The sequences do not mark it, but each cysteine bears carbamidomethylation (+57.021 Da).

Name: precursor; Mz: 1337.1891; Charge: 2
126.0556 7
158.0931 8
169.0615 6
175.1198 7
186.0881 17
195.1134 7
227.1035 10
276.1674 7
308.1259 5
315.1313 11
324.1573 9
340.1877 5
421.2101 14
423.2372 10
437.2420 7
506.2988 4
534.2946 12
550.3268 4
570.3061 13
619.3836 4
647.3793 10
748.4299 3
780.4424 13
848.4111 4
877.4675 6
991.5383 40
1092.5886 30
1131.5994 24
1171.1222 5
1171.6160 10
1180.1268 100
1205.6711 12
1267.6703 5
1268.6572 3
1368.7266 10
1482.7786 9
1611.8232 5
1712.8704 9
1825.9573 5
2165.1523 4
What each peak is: a2 = 158.0931 | b2-NH3 = 169.0615 | y1 = 175.1198 | b2 = 186.0881 | internal PP = 195.1134 | internal EP = 227.1035 | y2 = 276.1674 | b3 = 315.1313 | internal EPP = 324.1573 | internal PEL = 340.1877 | internal EPPP = 421.2101 | y3 = 423.2372 | internal PPEL = 437.2420 | internal PPPEL = 534.2946 | internal PPELL = 550.3268 | y4 = 570.3061 | internal PPPELL = 647.3793 | y6 = 780.4424 | b8 = 848.4111 | y7-NH3 = 877.4675 | y8 = 991.5383 | y9 = 1092.5886 | y19^2+ = 1131.5994 | y20-H2O^2+ = 1171.1222 | y20-NH3^2+ = 1171.6160 | y20^2+ = 1180.1268 | y10 = 1205.6711 | y11 = 1368.7266 | y12 = 1482.7786 | y13 = 1611.8232 | y14 = 1712.8704 | y15 = 1825.9573 | y18 = 2165.1523
Candidate sequences:
1. NAEPPPELLTENYITPNPIFFTR, 99%
Molecular formula: C124H185N29O37
Monoisotopic mass: 2672.3486 Da
Precursor mass error: +5.6 ppm
Explained intensity: 93%
Bond coverage: 17 of 22
Protein: Sulfite oxidase, mitochondrial (SUOX, P51687)
Neutral mass: 2672.364 Da

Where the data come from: This sample is of Homo sapiens origin. Sample conditions: method: Q Exactive, LC-MS/MS. Fragmentation was carried out by HCD.